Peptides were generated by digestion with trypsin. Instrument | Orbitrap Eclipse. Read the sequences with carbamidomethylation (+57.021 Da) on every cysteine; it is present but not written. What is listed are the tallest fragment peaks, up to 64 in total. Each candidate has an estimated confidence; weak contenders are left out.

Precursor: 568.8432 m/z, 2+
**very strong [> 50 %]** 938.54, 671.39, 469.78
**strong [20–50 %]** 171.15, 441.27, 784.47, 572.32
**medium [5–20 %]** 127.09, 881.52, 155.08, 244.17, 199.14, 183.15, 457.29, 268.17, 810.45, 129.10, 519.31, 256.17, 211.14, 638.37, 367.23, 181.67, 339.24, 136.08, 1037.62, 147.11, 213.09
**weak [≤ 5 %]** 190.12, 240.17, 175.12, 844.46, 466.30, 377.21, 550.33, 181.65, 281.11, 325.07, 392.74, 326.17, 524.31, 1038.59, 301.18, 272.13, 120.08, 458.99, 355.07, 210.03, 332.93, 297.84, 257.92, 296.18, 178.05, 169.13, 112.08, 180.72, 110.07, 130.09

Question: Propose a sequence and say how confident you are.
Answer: VVGPIVDRPGK
Chance of being right: 0.99
Competing matches: none in contention

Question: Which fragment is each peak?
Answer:
internal-GP-CO 127.09
y1-H2O 129.10
y1-NH3 130.09
y1 147.11
internal-GP 155.08
a2 171.15
internal-PI-CO 183.15
b2 199.14
internal-PI 211.14
b3 256.17
internal-GPI 268.17
y3 301.18
internal-VGPI 367.23
y7²⁺ 392.74
y8²⁺ 441.27
y4 457.29
b5 466.30
y9²⁺ 469.78
y10²⁺ 519.31
y5 572.32
y6 671.39
y7 784.47
y8 881.52
y9 938.54

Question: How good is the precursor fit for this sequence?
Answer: The error is +0.4 ppm, given a calculated m/z of 568.8429.

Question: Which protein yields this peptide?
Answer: Phosphoserine phosphatase SerB2 (serB2, O53289), residues 308 to 318.

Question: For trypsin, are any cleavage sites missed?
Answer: No, none.